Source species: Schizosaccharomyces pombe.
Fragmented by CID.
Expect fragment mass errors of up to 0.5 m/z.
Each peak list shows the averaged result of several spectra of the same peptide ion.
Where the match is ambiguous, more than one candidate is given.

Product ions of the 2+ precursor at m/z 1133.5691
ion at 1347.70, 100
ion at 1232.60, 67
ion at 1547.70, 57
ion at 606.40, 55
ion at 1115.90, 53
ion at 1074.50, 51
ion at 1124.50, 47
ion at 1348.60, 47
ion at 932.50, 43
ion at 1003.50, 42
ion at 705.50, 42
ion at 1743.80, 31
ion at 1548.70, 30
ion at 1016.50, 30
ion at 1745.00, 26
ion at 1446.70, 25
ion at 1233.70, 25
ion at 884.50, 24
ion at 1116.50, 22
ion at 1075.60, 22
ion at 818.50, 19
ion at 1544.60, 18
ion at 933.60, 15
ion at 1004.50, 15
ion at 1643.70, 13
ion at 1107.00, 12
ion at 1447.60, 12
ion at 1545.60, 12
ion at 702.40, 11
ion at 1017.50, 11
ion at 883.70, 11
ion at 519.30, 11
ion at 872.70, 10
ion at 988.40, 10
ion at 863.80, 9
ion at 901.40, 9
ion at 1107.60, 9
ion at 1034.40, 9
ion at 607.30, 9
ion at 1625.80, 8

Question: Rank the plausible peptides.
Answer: QYGSSPVTVDSAAANIVSSGISR
Probability correct: 99%
Could also be: none

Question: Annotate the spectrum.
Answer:
- y5, 519.30
- y6, 606.40
- y6 13C, 607.30
- b7-NH3, 702.40
- y7, 705.50
- y8, 818.50
- y18²⁺, 872.70
- b9-H2O, 901.40
- y9, 932.50
- y9 13C, 933.60
- y21²⁺, 988.40
- y10, 1003.50
- y10 13C, 1004.50
- b10-H2O, 1016.50
- b10, 1034.40
- y11, 1074.50
- y11 13C, 1075.60
- prec-H2O²⁺, 1124.50
- y13, 1232.60
- y13 13C, 1233.70
- y14, 1347.70
- y14 13C, 1348.60
- y15, 1446.70
- y15 13C, 1447.60
- b16-NH3, 1544.60
- b16-NH3 13C, 1545.60
- y16, 1547.70
- y16 13C, 1548.70
- b17-NH3, 1643.70
- y18, 1743.80
- y18 13C, 1745.00